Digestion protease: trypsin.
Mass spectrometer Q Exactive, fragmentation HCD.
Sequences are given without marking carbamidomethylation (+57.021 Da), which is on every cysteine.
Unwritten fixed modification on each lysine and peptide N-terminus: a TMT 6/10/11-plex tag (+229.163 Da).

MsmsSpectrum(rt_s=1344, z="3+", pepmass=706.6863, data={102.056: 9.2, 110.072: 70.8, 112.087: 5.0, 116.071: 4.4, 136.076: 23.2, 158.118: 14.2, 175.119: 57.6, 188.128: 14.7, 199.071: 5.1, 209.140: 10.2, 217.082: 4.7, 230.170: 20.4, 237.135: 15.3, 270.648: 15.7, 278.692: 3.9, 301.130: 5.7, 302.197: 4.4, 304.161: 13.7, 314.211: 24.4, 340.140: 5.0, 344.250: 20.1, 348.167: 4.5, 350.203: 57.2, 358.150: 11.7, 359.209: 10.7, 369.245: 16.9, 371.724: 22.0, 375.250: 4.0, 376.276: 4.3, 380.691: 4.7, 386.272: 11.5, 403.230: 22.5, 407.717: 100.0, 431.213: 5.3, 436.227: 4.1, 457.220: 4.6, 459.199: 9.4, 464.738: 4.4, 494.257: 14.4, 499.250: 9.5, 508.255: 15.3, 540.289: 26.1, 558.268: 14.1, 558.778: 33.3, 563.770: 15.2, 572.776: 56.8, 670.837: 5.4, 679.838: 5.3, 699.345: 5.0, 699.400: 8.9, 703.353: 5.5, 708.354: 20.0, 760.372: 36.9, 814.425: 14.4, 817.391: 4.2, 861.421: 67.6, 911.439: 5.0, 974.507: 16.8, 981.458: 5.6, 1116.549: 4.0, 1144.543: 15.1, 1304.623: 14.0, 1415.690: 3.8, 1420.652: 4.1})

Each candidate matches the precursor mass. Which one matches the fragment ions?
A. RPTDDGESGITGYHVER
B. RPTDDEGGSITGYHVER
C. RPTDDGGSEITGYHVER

Option C. b and y ions matched: 23 for A, 22 for B and 25 for C.

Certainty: 99%
Fragment annotation: 175.119 (y1+); 304.161 (y2+); 403.230 (y3+); 540.289 (y4+); 270.648 (y4++); 703.353 (y5+); 760.372 (y6+); 380.691 (y6++); 861.421 (y7+); 431.213 (y7++); 974.507 (y8+); 1304.623 (y12+); 386.272 (b1+); 699.400 (b4+); 350.203 (b4++); 814.425 (b5+); 407.717 (b5++); 436.227 (b6++); 464.738 (b7++); 508.255 (b8++); 1144.543 (b9+); 572.776 (b9++); 679.838 (b11++); 1415.690 (b12+); 708.354 (b12++); 911.439 (b7-NH3+); 499.250 (b8-H2O++); 563.770 (b9-H2O++); 670.837 (b11-H2O++); 699.345 (b12-H2O++); 1116.549 (a9+); 199.071 (int(TD-H2O)); 209.140 (int(HV-CO)); 217.082 (int(TD)); 237.135 (int(HV)); 301.130 (int(YH)); 358.150 (int(GYH)); 457.220 (int(GYHV)); 459.199 (int(TGYH)); 102.056 (immonium E); 110.072 (immonium H); 112.087 (immonium R-NH3); 136.076 (immonium Y); 230.170 (tag ion)